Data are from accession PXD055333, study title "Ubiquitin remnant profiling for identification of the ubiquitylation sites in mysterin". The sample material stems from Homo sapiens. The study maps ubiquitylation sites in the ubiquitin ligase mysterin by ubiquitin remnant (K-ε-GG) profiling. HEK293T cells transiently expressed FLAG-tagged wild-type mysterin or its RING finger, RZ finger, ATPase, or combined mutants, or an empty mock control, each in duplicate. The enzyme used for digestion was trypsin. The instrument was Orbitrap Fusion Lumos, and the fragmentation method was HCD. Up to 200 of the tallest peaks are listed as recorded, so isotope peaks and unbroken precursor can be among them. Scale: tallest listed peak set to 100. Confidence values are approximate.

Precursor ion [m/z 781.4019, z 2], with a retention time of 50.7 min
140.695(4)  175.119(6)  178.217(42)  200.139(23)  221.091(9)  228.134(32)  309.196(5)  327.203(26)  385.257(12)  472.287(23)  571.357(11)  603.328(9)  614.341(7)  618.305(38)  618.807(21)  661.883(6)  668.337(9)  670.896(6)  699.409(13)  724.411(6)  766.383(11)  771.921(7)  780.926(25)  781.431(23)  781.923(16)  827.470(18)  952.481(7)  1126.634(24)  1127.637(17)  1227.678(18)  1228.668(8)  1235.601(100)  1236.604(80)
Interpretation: NLVPGESVYGEK[+114.0429]R
Match confidence: 99%
Other contenders: none in contention
Mods: a diglycine remnant of ubiquitin on K12; Molecular formula: C67H108N20O23; Mass error: -0.2 ppm; Intensity explained: 56%; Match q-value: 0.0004; From protein: rRNA 2'-O-methyltransferase fibrillarin (FBL, P22087); Protein positions: 110-122; Species: Homo sapiens; Precursor neutral mass: 1560.789 Da; Stretches of unproven order: N1-L2, P4-E6, S7-V8, G10-K12
Peak labels:
- 175.119: y1
- 200.139: a2
- 221.091: int YG
- 228.134: b2
- 309.196: b3-H2O
- 327.203: b3
- 603.328: y4
- 618.305: y10++
- 618.807: y10++ iso1
- 766.383: y5
- 952.481: y7
- 1235.601: y10
- 1236.604: y10 iso1